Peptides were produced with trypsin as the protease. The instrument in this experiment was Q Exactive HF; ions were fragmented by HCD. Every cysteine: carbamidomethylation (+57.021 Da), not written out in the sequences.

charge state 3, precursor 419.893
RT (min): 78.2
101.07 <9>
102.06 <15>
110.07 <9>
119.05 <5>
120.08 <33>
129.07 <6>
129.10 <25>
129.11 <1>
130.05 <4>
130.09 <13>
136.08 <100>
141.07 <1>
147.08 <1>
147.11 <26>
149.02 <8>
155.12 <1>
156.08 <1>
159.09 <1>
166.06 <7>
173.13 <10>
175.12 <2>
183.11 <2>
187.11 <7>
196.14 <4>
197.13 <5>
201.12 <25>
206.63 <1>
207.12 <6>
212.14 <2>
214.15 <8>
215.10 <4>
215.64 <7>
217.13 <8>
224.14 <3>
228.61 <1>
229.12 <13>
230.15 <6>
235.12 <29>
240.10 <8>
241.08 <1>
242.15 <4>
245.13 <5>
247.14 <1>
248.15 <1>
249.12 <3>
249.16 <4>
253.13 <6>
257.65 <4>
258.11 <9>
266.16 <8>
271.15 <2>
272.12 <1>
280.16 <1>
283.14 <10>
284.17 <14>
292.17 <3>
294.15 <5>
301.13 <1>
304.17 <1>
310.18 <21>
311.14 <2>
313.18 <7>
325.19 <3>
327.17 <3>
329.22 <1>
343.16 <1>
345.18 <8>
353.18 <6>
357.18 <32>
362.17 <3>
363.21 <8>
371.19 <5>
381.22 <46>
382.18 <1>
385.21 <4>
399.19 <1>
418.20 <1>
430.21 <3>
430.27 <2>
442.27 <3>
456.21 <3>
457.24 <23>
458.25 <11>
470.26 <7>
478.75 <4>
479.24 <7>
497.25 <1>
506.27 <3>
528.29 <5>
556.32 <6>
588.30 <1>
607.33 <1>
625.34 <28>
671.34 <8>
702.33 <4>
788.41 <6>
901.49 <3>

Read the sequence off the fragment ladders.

Taking the precursor at m/z 419.893 with its charge of 3+, we get a neutral mass of 1256.657 Da.

y-ion ladder, read starting at the C-terminus, from H2O plus a proton (19.018):
y1 147.11: +128.09 = K
y2 284.17: +137.06 = H
y3 381.22: +97.05 = P
y4 528.29: +147.07 = F
y5 625.34: +97.05 = P
y6 788.41: +163.07 = Y
y7 901.49: +113.08 = L/I
The last y ion falls 356.17 short of MH+, which corresponds to a gap, not read here

The b ions, taken from the N-terminus, build up from a proton (1.007):
b2 229.12: +228.11 = a gap (could be D + L/I, or E + V, or M + P, in either order)
b3 357.18: +128.06 = Q
b4 470.26: +113.08 = L/I

From these steps alone: (228.11 Da)QLYPFPHK. Any L could be I.

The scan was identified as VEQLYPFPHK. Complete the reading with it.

VE weighs 228.111, for the gap of 228.11.
Calculated mass 1256.655 Da; observed 1256.657 Da.

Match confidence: very strong, 99%
Annotated peaks: 101.07 [immonium Q]; 102.06 [immonium E]; 110.07 [immonium H]; 120.08 [immonium F]; 129.10 [y1-18]; 130.09 [y1-17]; 136.08 [immonium Y]; 147.11 [y1]; 201.12 [a2]; 207.12 [internal-PH-28]; 214.15 [internal-QL-28]; 217.13 [internal-PF-28]; 229.12 [b2]; 235.12 [internal-PH]; 240.10 [internal-EQ-18]; 242.15 [internal-QL]; 245.13 [internal-PF]; 258.11 [internal-EQ]; 266.16 [y2-18]; 284.17 [y2]; 313.18 [y5(2+)]; 353.18 [internal-EQL-18]; 357.18 [b3]; 363.21 [y3-18]; 371.19 [internal-EQL]; 381.22 [y3]; 382.18 [internal-FPH]; 442.27 [a4]; 470.26 [b4]; 479.24 [internal-PFPH]; 528.29 [y4]; 625.34 [y5]; 788.41 [y6]; 901.49 [y7]
Further peaks fit a co-eluting peptide: TKDIEDVFYK, charge 3, m/z 419.88; its peaks: 230.15 [b2]; 310.18 [y2]; 345.18 [b3]; 457.24 [y3]; 671.34 [y5]; 702.33 [b6]